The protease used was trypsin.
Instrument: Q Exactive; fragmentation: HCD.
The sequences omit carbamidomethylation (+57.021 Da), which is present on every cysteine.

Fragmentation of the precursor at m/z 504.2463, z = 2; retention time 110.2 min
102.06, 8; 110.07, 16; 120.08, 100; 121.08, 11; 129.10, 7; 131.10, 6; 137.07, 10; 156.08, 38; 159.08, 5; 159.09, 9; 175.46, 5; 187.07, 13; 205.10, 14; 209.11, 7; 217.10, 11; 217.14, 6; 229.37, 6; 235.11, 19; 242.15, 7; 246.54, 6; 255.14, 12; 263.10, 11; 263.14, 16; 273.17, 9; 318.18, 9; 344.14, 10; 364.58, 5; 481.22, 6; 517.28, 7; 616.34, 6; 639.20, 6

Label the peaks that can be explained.
- 156.08: y1
- 255.14: y2
- 517.28: y4
- 616.34: y5
- 263.10: b2
- 235.11: a2
- 263.14: VY internal
- 344.14: DEV internal
- 102.06: immonium E
- 110.07: immonium H
- 120.08: immonium F

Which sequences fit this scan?
FDEVYVVH
Confidence: 99%

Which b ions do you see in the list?
b2.